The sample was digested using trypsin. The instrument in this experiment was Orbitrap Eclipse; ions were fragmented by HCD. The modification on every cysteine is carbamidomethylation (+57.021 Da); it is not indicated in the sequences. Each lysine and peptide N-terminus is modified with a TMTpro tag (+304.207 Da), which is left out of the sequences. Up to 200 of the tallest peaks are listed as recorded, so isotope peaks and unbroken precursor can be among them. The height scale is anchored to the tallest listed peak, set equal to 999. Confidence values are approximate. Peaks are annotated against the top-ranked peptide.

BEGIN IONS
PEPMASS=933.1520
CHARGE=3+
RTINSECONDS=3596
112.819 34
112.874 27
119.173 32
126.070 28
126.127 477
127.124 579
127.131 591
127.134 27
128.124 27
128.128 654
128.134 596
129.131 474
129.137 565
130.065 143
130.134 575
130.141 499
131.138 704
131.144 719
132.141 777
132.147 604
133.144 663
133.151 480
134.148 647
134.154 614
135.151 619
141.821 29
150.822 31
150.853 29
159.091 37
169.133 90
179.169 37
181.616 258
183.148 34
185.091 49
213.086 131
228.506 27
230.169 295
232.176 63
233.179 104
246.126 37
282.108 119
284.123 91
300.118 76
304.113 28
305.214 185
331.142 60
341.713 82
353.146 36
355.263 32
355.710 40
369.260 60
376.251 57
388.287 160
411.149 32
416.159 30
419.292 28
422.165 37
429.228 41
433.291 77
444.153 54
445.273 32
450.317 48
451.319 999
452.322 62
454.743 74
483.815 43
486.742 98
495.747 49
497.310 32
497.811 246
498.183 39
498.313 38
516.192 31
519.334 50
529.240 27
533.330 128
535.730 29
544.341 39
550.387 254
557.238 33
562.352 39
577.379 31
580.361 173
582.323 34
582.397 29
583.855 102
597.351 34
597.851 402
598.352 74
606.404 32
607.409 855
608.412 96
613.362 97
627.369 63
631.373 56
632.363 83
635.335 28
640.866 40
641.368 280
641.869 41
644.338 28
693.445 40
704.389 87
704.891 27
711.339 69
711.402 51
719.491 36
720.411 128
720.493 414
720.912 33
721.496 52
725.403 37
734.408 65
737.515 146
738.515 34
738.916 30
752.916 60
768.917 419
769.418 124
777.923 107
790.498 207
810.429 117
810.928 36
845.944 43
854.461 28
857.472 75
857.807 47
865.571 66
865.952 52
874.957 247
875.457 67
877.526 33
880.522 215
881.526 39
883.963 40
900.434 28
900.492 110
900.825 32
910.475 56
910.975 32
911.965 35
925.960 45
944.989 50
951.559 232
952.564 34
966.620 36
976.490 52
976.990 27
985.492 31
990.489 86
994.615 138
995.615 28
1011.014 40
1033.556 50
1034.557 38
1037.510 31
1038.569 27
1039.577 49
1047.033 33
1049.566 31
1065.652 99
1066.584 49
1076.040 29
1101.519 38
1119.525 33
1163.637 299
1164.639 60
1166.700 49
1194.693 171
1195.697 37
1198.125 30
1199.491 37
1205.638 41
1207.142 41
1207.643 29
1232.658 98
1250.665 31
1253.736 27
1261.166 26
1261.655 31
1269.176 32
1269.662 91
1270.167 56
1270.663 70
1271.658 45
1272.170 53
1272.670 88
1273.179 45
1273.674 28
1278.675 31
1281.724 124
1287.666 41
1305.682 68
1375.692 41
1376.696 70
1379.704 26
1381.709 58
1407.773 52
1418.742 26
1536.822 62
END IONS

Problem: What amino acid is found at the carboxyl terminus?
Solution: Lysine, i.e. K.

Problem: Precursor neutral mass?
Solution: The value is 2796.434 Da, the product of (m/z − 1.00728) and 3.

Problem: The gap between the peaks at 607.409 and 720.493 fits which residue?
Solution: Measured gap 113.084 versus residue mass 113.084: a match to leucine or isoleucine (L/I).

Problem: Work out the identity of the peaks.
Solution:
y1	451.319
y2	550.387
y3	607.409
y4	720.493
y5	880.522
y6	951.559
y7	1066.584
y8	1163.637
y8^2	582.323
b1	737.515
b1^2	369.260
b2	865.571
b2^2	433.291
b3	994.615
b3^2	497.811
b4	1065.652
b4^2	533.330
b5	1194.693
b5^2	597.851
b6	1281.724
b6^2	641.368
b7^2	734.408
y7-17	1049.566
y9-98	1232.658
y10-98	1418.742
b6-18^2	632.363
b7-18^2	725.403
b8-98	1536.822
b8-98^2	768.917
b10-98^2	874.957
b11-98^2	910.475
b12-98^2	990.489
b13-98^2	1047.033
a3	966.620
a5	1166.700
a6	1253.736
parent-98^3	900.492
internal-PD-28	185.091
internal-PD	213.086
internal-PDA	284.123
internal-CLG	331.142
internal-PDAC	444.153
internal-PDACL	557.238
imm(W)	159.091
whole tag	305.214
reporter ion	126.127
reporter ion	127.124
reporter ion	127.131
reporter ion	127.134
reporter ion	128.124
reporter ion	128.128
reporter ion	128.134
reporter ion	129.131
reporter ion	129.137
reporter ion	130.134
reporter ion	130.141
reporter ion	131.138
reporter ion	131.144
reporter ion	132.141
reporter ion	132.147
reporter ion	133.144
reporter ion	133.151
reporter ion	134.148
reporter ion	134.154
reporter ion	135.151
y1 isotope	452.322
b3^2 isotope	498.313
b5^2 isotope	598.352
y3 isotope	608.412
b6^2 isotope	641.869
y4 isotope	721.496
b1 isotope	738.515
b8-98^2 isotope	769.418
b10-98^2 isotope	875.457
y5 isotope	881.526
parent-98^3 isotope	900.825
b11-98^2 isotope	910.975
y6 isotope	952.564
b3 isotope	995.615
y8 isotope	1164.639
b5 isotope	1195.697

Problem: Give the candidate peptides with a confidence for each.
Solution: KQEAESWS[+79.9663]PDACLGVK
Match confidence: 0.99

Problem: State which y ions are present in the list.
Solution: y1, y2, y3, y4, y5, y6, y7 and y8.